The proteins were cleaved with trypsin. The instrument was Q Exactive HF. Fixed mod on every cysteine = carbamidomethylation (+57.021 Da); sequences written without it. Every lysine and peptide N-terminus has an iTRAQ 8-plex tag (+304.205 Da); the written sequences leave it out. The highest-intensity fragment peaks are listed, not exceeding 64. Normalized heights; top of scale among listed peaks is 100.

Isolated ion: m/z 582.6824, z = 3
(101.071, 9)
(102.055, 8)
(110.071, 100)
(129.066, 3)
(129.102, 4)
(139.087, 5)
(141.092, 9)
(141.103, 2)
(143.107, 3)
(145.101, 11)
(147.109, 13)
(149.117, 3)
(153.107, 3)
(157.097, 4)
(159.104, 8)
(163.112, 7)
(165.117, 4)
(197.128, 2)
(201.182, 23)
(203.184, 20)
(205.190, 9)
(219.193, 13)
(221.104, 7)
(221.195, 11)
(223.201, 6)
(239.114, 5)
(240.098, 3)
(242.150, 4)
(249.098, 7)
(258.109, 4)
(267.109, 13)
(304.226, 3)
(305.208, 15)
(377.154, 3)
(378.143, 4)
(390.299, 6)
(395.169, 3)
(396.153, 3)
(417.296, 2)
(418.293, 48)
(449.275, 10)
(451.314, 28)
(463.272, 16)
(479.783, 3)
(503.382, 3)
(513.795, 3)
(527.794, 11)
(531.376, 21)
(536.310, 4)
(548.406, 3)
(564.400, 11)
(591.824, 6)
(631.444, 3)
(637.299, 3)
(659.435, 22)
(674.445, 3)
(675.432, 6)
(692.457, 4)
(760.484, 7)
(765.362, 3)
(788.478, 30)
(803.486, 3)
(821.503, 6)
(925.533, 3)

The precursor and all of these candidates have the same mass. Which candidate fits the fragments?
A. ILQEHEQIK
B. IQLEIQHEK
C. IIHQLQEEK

Choice A (ILQEHEQIK).

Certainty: very high, 99%
Labelled peaks:
Q immonium	101.07
E immonium	102.06
H immonium	110.07
internal-EH-CO	239.11
internal-QE-H2O	240.10
internal-LQ	242.15
internal-EH-H2O	249.10
internal-QE	258.11
internal-EH	267.11
tag ion	305.21
internal-QEH-H2O	377.15
a_1	390.30
internal-QEH	395.17
b_1	418.29
y_1	451.31
b_5++	463.27
y_5++	479.78
a_2	503.38
b_6++	527.79
b_2	531.38
y_2	564.40
b_7++	591.82
a_3	631.44
b_3	659.44
y_3-H2O	674.45
y_3-NH3	675.43
y_3	692.46
a_4	760.48
b_4	788.48
y_4-H2O	803.49
y_4	821.50
b_5	925.53